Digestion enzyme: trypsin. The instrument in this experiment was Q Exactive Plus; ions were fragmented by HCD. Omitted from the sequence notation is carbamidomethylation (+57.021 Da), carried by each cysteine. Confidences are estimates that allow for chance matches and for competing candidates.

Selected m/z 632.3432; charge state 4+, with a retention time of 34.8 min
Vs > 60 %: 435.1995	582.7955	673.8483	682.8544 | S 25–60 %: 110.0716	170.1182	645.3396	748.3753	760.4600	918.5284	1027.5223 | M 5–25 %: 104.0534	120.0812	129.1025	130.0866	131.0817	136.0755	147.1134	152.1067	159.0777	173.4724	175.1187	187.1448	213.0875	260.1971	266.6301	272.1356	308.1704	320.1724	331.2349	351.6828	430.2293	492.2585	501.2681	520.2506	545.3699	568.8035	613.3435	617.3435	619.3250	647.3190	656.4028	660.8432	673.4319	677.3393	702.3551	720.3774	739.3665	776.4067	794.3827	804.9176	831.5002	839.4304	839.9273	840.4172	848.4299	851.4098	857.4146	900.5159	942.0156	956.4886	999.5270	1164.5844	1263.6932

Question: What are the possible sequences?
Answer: RDYPLPDVAHVTMLSASQK(+86.04)ALK (prob. 0.90)

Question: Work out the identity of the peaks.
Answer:
* 435.1995 = b3
* 673.8483 = b12-H2O++
* 582.7955 = b10++
* 682.8544 = b12++
* 760.4600 = y6
* 1027.5223 = b9
* 110.0716 = imm(H)
* 645.3396 = b5
* 918.5284 = y8
* 748.3753 = b13++
* 831.5002 = y7
* 545.3699 = y4
* 147.1134 = y1
* 857.4146 = b7
* 739.3665 = b13-H2O++
* 617.3435 = a5
* 839.9273 = b15-NH3++
* 839.4304 = b15-H2O++
* 619.3250 = int PDVAHV
* 331.2349 = y3
* 520.2506 = int PDVAH
* 130.0866 = y1-NH3
* 260.1971 = y2
* 430.2293 = int SQK(+86.04)
* 673.4319 = y5
* 104.0534 = imm(M)
* 804.9176 = b14++
* 501.2681 = int ASQK(+86.04)
* 131.0817 = int SA-CO
* 656.4028 = y5-NH3
* 1263.6932 = y11
* 272.1356 = b2
* 956.4886 = b8
* 266.6301 = b4++
* 129.1025 = y1-H2O
* 1164.5844 = b10
* 159.0777 = int SA
* 999.5270 = a9
* 308.1704 = int VAH
* 136.0755 = imm(Y)
* 213.0875 = int PD
* 848.4299 = b15++
* 900.5159 = y8-H2O